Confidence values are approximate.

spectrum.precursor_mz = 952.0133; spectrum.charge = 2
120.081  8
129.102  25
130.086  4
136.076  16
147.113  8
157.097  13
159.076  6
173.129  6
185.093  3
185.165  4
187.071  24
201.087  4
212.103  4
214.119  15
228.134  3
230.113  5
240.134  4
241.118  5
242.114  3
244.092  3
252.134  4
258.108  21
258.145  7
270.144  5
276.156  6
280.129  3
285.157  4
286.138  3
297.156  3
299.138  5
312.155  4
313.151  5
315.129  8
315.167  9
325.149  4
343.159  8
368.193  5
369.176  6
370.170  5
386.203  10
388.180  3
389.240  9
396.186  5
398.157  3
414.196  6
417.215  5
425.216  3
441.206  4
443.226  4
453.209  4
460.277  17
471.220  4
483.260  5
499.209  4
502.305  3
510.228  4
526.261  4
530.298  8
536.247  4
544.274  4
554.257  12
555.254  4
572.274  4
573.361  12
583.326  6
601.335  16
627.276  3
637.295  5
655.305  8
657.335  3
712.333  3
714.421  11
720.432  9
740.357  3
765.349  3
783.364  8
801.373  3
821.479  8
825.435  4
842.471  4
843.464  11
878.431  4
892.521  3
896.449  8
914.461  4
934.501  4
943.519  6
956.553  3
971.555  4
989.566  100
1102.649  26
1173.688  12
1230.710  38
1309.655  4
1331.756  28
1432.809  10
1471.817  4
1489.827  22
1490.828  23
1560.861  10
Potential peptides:
- GVGEAGTTGALPATFIALEK: 0.99
PTMs: none
Matched intensity: 75%
Bond coverage: 18 of 19
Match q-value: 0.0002
Order not shown by the fragments: G1-V2
Peak annotations:
- 120.08: immonium F
- 129.10: a2
- 130.09: y1-NH3
- 147.11: y1
- 157.10: b2
- 159.08: int GT
- 187.07: int GE
- 201.09: int EA
- 212.10: int AGT-H2O
- 214.12: b3
- 230.11: int AGT
- 252.13: int PAT-H2O
- 258.11: int GEA
- 258.15: y2-H2O
- 270.14: int PAT
- 276.16: y2
- 286.14: int VGE
- 315.13: int GEAG
- 315.17: a4
- 325.15: b4-H2O
- 343.16: b4
- 386.20: a5
- 389.24: y3
- 396.19: b5-H2O
- 414.20: b5
- 417.22: int PATF
- 443.23: a6
- 453.21: b6-H2O
- 460.28: y4
- 471.22: b6
- 530.30: int PATFI
- 554.26: b7-H2O
- 573.36: y5
- 601.34: int PATFIA
- 655.31: b8-H2O
- 712.33: b9-H2O
- 720.43: y6
- 783.36: b10-H2O
- 801.37: b10
- 821.48: y7
- 892.52: y8
- 896.45: b11-H2O
- 914.46: b11
- 971.56: y9-H2O
- 989.57: y9
- 1102.65: y10
- 1173.69: y11
- 1230.71: y12
- 1331.76: y13
- 1432.81: y14
- 1471.82: y15-H2O
- 1489.83: y15
- 1490.83: y15+i
- 1560.86: y16

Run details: Proteins were cut into peptides with trypsin. MS/MS on Orbitrap Exploris 480, fragmentation by HCD.